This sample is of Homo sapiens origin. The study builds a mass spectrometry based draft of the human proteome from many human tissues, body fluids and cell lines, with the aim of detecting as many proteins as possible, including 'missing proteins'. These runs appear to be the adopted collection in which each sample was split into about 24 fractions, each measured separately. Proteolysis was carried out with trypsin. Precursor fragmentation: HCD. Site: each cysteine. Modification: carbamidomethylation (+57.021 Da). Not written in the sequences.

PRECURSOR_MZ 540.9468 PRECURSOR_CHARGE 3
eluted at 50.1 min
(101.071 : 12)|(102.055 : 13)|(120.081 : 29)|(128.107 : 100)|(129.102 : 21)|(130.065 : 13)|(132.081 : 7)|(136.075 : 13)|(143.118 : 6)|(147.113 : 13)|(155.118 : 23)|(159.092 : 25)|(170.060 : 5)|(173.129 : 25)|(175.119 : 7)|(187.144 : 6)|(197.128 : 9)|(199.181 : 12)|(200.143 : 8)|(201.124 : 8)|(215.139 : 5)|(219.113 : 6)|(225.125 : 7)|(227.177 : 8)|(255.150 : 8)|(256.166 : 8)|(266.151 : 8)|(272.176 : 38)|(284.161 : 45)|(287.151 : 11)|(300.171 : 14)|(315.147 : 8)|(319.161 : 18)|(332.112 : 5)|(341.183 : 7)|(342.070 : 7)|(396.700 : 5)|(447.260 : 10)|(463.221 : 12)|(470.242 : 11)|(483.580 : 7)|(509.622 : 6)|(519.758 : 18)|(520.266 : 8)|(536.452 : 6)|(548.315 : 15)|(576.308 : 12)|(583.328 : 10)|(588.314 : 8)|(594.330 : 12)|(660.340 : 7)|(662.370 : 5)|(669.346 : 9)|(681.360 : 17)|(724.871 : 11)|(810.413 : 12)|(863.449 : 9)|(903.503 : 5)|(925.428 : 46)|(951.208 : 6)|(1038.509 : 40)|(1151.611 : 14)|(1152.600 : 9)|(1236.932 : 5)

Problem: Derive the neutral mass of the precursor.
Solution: 1619.819 Da; that is (m/z − 1.00728) times 3.

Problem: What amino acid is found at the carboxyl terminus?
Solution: K (lysine).

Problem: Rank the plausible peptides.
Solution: [+42.0106]-LQWLLDESFKGDK, 99%

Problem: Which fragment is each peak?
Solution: 101.07: imm(Q) | 102.06: imm(E) | 120.08: imm(F) | 128.11: a1+ | 129.10: y1-H2O+ | 147.11: y1+ | 159.09: imm(W) | 199.18: int LL-CO | 227.18: int LL | 256.17: a2+ | 266.15: b2-H2O+ | 272.18: int WL-CO | 284.16: b2+ | 287.15: int QW-CO | 300.17: int WL | 315.15: int QW | 319.16: y3+ | 332.11: int DES | 341.18: y6++ | 396.70: y7-H2O++ | 447.26: y4+ | 463.22: y8++ | 470.24: b3+ | 519.76: y9++ | 576.31: y10++ | 583.33: b4+ | 594.33: y5+ | 660.34: y11-H2O++ | 669.35: y11++ | 681.36: y6+ | 724.87: y12-NH3++ | 810.41: y7+ | 925.43: y8+ | 1038.51: y9+ | 1151.61: y10+

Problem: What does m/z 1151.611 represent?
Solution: The peak at m/z 1151.611 belongs to y10+, i.e. the last 10 residues (LLDESFKGDK), charge 1+.

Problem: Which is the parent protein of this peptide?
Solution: Endoplasmic reticulum aminopeptidase 1 (ERAP1, Q9NZ08), residues 814 to 826.